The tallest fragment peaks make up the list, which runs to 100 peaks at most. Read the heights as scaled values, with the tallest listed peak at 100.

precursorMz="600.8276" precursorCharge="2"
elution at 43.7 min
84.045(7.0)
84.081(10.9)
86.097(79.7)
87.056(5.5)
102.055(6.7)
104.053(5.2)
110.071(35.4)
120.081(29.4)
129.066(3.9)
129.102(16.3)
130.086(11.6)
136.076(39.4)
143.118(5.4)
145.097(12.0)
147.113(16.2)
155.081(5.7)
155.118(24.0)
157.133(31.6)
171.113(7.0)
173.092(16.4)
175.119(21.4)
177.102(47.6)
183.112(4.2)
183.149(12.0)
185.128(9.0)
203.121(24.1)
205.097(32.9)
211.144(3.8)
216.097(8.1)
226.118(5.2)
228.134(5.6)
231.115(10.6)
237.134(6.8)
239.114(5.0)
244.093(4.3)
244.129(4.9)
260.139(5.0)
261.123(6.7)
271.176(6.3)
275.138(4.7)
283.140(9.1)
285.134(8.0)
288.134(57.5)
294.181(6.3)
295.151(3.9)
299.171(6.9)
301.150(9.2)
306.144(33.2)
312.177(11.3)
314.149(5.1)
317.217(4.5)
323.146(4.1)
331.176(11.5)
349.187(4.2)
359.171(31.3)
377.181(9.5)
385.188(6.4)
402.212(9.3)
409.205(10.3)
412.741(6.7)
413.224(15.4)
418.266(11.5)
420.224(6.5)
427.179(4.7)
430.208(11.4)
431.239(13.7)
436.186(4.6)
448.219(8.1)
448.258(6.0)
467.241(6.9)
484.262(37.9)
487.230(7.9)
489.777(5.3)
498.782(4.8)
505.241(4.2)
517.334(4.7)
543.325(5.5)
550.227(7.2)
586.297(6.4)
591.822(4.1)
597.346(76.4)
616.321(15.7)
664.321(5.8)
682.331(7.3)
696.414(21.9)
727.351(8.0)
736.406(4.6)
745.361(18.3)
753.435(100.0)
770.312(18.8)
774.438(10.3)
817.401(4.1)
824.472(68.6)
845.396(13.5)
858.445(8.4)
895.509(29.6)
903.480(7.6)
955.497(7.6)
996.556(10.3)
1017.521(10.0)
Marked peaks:
y1	175.119
y2	312.177
y3	413.224
y4	484.262
y5	597.346
y6	696.414
y7	753.435
y8	824.472
y8++	412.741
y9	895.509
y9++	448.258
y10	996.556
y10++	498.782
b2	205.097
b3	306.144
b4	377.181
b5	448.219
b6	505.241
y2-NH3	295.151
y7-NH3	736.406
y10-H2O++	489.777
b3-H2O	288.134
b4-H2O	359.171
b5-H2O	430.208
b6-H2O	487.230
b7-H2O	586.297
a2	177.102
a4	349.187
a5	420.224
parent-H2O++	591.822
internal AG	129.066
internal TA-CO	145.097
internal TA-H2O	155.081
internal TA	173.092
internal TAA-H2O	226.118
internal AGV	228.134
internal TH	239.114
internal TAA	244.129
internal TAAG	301.150
imm. L/I	86.097
imm. H	110.071
imm. F	120.081
Candidate: GFTAAGVIATHR
Est. probability: 0.99
Elemental formula: C53H85N17O15
Calculated mass: 1199.6411 Da
Mass error: -0.4 ppm
Neutral mass: 1199.641 Da
Apparently also in the isolation window: ALNEEQVTGIK (2+, m/z 601.33): y1 147.113, b2 185.128, b3 299.171, y3 317.217, y4 418.266, y5 517.334, y7 774.438, y8 903.480, y9 1017.521

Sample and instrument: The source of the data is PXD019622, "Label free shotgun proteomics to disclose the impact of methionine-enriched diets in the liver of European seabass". The sample was obtained from Dicentrarchus labrax. Recorded for this sample: material: liver; time: 85 days of feeding. Proteins were proteolysed with trypsin. Acquired on Q Exactive.